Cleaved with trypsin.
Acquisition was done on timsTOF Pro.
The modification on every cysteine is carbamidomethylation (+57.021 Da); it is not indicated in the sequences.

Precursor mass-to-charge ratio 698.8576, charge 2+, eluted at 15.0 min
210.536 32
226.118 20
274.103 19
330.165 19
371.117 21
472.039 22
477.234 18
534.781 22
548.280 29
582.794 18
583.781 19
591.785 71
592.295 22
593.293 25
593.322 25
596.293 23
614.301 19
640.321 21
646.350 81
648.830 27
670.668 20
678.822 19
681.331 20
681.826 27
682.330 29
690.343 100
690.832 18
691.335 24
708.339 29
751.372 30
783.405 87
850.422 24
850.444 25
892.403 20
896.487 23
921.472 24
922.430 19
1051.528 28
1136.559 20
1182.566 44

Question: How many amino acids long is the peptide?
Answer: The peptide is 13 residues long.

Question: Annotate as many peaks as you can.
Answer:
| m/z | ion |
|---|---|
| 646.35 | y(6) |
| 783.41 | y(7) +H |
| 896.49 | y(8) +L |
| 1182.57 | y(11) +DNG |
| 591.79 | y(11)^2+ |
| 330.17 | b(3) +TLD |
| 614.30 | b(6) +NGL |
| 751.37 | b(7) +H |
| 850.44 | b(8) +V |
| 921.47 | b(9) +A |
| 1136.56 | b(11) +SQ |
| 582.79 | y(11)-18^2+ |
| 596.29 | b(6)-18 |
| 690.34 | p-17^2+ |

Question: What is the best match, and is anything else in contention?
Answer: TLDNGLHVASQNK
Certainty: confident, 99%

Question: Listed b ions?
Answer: b3, b6, b7, b8, b9 and b11.

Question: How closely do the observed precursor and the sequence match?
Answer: A theoretical m/z of 698.8626 puts the error at -7.2 ppm.

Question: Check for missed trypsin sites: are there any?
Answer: No site was missed.